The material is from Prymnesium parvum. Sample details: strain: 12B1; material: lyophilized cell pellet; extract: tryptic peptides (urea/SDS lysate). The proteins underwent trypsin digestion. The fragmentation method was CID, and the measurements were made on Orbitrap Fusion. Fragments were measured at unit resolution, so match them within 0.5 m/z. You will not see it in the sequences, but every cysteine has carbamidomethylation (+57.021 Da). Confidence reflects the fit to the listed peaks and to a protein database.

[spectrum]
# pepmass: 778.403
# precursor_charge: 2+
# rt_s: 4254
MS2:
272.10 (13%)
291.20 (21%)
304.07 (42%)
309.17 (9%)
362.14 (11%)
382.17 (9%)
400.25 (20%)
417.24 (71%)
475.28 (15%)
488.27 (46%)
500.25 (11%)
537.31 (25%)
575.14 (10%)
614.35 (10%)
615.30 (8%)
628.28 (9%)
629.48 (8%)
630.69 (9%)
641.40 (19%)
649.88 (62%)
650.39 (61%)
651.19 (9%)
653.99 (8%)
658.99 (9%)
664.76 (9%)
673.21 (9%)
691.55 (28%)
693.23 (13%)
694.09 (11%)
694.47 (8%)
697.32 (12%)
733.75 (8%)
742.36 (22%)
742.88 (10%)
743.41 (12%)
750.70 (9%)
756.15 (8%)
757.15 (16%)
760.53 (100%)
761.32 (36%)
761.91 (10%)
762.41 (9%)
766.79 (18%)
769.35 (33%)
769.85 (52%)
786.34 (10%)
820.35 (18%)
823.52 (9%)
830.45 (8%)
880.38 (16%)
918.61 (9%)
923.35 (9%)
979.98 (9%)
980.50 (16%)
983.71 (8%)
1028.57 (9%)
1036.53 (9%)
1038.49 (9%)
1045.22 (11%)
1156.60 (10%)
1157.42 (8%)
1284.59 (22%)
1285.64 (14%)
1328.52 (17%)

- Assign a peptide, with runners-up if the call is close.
  SGLPYGTVMLHQPR [99%]

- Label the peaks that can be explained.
  - 272.10: y2
- 382.17: y3-H2O
- 400.25: y3
- 500.25: b5-H2O
- 537.31: y4
- 575.14: b6
- 649.88: y11 2+
- 650.39: y5
- 769.35: parent-H2O 2+
- 880.38: y7
- 1038.49: y9
- 1156.60: b11
- 1157.42: b11 isotope
- 1284.59: b12
- 1285.64: b12 isotope

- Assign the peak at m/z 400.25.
  The identity of the m/z 400.25 peak is y3: the last 3 residues (QPR), charge 1+.

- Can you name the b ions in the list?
  b6, b11 and b12.

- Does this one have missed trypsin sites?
  The peptide contains none.